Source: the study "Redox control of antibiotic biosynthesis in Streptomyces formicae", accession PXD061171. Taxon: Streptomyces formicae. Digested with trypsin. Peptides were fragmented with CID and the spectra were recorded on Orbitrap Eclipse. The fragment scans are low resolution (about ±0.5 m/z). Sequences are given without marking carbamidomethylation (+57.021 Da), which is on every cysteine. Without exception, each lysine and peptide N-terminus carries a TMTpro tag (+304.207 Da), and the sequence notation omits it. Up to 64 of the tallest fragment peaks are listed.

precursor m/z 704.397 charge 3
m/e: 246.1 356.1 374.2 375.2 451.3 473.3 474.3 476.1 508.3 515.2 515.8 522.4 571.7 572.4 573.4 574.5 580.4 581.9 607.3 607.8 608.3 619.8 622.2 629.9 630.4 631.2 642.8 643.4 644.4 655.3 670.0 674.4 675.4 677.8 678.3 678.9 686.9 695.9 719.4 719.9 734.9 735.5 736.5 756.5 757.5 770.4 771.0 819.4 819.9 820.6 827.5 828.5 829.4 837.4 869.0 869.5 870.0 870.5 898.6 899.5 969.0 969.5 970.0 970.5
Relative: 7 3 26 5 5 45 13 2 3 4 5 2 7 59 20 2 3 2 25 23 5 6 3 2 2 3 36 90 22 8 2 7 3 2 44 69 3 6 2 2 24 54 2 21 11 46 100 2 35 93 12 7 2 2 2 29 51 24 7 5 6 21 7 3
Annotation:
* 246.1 = y_2
* 374.2 = y_3
* 375.2 = y_3 13C
* 473.3 = y_4
* 474.3 = y_4 13C
* 572.4 = y_5
* 607.3 = b_9 2+
* 642.8 = b_10 2+
* 643.4 = y_6
* 644.4 = y_6 13C
* 674.4 = b_4
* 675.4 = b_4 13C
* 678.3 = b_11 2+
* 734.9 = b_12 2+
* 756.5 = y_7
* 757.5 = y_7 13C
* 770.4 = b_13 2+ or y_15 2+
* 819.9 = b_14 2+
* 827.5 = y_8
* 828.5 = y_8 13C
* 870.0 = b_15 2+
* 898.6 = y_9
* 969.0 = b_17 2+
Proposed peptide: GNPTPEELAAALAVVQAR
Conf.: very high
Other contenders: none
Mods: only the fixed ones
Molecular formula: C86[13C]7H156N24[15N]2O29
Explained intensity: 53%
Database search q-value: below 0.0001
Stretches of unproven order: G1-T4, P5-A9